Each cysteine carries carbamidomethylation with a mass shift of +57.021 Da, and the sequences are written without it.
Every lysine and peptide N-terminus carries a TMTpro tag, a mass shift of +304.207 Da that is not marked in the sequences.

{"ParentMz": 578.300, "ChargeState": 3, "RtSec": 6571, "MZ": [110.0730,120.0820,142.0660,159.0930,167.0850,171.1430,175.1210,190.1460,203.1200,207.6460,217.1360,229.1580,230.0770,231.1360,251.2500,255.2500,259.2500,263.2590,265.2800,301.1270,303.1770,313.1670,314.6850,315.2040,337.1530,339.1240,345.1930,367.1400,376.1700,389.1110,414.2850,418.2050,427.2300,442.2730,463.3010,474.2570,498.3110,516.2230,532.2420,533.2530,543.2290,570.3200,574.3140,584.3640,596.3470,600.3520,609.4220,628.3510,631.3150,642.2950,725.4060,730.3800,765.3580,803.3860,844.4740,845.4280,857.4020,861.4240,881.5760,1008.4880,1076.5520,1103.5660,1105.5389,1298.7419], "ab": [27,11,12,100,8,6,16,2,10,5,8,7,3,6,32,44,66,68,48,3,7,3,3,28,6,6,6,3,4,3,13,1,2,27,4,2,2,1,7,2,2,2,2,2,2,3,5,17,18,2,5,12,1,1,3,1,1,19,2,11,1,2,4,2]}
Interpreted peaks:
y1 +R 175.1210
y3 +AG 303.1770
y4 +D 418.2050
y5 +N 532.2420
y6 +V 631.3150
y7 +V 730.3800
y8 +M 861.4240
y9 +F 1008.4880
y10 +P 1105.5389
b1 +H 442.2730
b2 +W 628.3510
b2^2 314.6850
b3 +P 725.4060
a1 414.2850
a2 600.3520
internal-ND 230.0770
internal-PFM 376.1700
imm H 110.0730
imm F 120.0820
imm W 159.0930
First choice: HWPFMVVNDAGR
Match probability: 0.99
Also possible: none
Mods: only the fixed ones
Elemental formula: C73[13C]7H118N20[15N]2O19S
Calculated monoisotopic mass: 1731.8840 Da
Intensity explained: 42%
Cleavages seen: 10 of 11
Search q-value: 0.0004
Residues whose order the peaks leave open: A10-G11

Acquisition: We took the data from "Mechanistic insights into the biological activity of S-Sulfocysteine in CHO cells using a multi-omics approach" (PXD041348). The sample was sourced from Cricetulus griseus. Digestion: trypsin. Measurements were performed with timsTOF Pro as the instrument.